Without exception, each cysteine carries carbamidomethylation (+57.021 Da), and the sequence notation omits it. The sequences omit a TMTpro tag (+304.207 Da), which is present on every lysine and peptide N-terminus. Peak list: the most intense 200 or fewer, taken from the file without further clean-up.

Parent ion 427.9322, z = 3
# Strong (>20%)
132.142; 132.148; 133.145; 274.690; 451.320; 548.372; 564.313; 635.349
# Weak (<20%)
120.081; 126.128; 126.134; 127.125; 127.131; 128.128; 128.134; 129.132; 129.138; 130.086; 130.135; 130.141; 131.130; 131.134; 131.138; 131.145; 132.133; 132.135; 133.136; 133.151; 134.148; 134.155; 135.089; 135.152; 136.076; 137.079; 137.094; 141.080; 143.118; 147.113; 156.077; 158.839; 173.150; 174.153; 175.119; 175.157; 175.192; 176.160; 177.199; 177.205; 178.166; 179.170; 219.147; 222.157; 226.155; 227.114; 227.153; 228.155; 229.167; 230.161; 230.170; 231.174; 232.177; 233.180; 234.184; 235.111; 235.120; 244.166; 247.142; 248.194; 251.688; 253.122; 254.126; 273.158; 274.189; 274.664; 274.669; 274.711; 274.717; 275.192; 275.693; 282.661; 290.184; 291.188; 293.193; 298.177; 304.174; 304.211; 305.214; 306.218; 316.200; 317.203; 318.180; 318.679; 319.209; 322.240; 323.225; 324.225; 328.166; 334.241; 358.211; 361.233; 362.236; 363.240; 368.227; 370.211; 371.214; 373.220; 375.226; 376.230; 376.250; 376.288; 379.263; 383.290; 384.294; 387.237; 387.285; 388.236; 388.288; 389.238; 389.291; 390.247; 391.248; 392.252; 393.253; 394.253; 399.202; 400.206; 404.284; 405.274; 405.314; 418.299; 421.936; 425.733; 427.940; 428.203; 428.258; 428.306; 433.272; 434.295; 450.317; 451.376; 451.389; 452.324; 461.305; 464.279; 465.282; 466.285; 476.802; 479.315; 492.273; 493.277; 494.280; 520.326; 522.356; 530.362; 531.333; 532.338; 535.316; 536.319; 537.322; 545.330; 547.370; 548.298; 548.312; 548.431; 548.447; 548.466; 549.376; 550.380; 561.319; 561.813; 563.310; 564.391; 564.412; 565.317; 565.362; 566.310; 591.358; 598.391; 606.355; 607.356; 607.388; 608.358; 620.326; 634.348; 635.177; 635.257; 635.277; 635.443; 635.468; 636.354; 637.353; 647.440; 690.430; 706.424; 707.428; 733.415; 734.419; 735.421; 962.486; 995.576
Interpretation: GMAAVPK (98%)
Molecular formula: C45[13C]14H102N10[15N]4O14S
Theoretical neutral mass: 1280.7772 Da
Intensity explained: 90%
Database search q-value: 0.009
Organism: Mus musculus
Order not shown by the fragments: none
Identified fragments:
126.13 → reporter
126.13 → reporter
127.13 → reporter
127.13 → reporter
128.13 → reporter
128.13 → reporter
129.13 → reporter
129.14 → reporter
130.14 → reporter
130.14 → reporter
131.13 → reporter
131.14 → reporter
131.15 → reporter
132.14 → reporter
132.14 → reporter
132.15 → reporter
133.14 → reporter
133.15 → reporter
133.15 → reporter
134.15 → reporter
134.16 → reporter
135.15 → reporter
274.69 → y(2) 2+
275.19 → y(2) 2+ M+1
275.69 → y(2) 2+ M+2
305.21 → tag ion
306.22 → tag ion M+1
334.24 → a(1)
362.24 → b(1)
363.24 → b(1) M+1
434.30 → y(1)-NH3
451.32 → y(1)
452.32 → y(1) M+1
465.28 → a(2)
466.29 → a(2) M+1
493.28 → b(2)
494.28 → b(2) M+1
530.36 → y(2)-H2O
536.32 → a(3)
537.32 → a(3) M+1
548.37 → y(2)
564.31 → b(3)
565.32 → b(3) M+1
607.36 → a(4)
608.36 → a(4) M+1
635.35 → b(4)
636.35 → b(4) M+1
637.35 → b(4) M+2
647.44 → y(3)
706.42 → a(5)
707.43 → a(5) M+1
734.42 → b(5)
735.42 → b(5) M+1

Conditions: The sample was taken from Mus musculus. Sample details: extract: streptavidin-enriched biotinylated proteins; fraction: fraction 9. Digest: trypsin. Fragmentation method: HCD.